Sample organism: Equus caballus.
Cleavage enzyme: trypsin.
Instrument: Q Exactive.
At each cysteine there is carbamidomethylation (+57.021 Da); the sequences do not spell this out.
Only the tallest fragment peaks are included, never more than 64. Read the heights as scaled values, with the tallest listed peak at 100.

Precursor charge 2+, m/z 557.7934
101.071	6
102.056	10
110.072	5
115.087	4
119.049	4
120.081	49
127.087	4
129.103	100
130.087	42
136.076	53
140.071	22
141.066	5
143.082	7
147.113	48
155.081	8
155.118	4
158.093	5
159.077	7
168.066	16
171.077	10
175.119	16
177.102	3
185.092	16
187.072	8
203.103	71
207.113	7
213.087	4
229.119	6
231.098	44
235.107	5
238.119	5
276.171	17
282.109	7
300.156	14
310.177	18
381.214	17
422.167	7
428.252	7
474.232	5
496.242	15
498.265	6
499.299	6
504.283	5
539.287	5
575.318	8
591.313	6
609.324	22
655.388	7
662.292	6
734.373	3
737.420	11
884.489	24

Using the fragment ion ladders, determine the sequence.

A neutral mass of 1113.572 Da follows from the precursor at m/z 557.7934 with charge 2+.

We read the y series from the C-terminus, starting from water plus a proton (19.018):
y1 147.113: +128.095 = K
y2 310.177: +163.064 = Y
y3 381.214: +71.037 = A
y4 496.242: +115.028 = D
y5 609.324: +113.082 = L/I
y6 737.420: +128.096 = K
y7 884.489: +147.069 = F
From the final y ion to the full peptide (MH+): 230.09 = a gap that may be E + T, or M + V (this step gives no order)

b ladder, starting at 1.007 for a proton, read from the N-terminus:
b2 231.098: +230.091 = a gap that may be E + T, or M + V (this step gives no order)
b? 734.373: +503.275 = a gap, not read here
The whole peptide (MH+ - H2O) lies 362.20 above the last b ion, matching a gap, not read here

Combined: <230.091>FKLDAYK. These steps give only the mass of each gap. Mass does not tell L from I, so L stands for either.

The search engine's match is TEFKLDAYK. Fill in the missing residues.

TE accounts for the 230.091 gap (calc. 230.090).
Peptide mass: 1113.571 Da (calculated).

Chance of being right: 0.99
Explained peaks:
y1	147.113
y2	310.177
y3	381.214
y4	496.242
y5	609.324
y6	737.420
y7	884.489
b2	231.098
b6	734.373
y1-H2O	129.103
y1-NH3	130.087
y5-H2O	591.313
y8-H2O++	498.265
b2-H2O	213.087
a2	203.103
int(DA-CO)	159.077
int(DA)	187.072
int(AY-CO)	207.113
int(LD)	229.119
int(AY)	235.107
int(FK)	276.171
int(LDA)	300.156
int(KLDA)	428.252
int(FKLD)	504.283
Imm-E	102.056
Imm-F	120.081
Imm-Y	136.076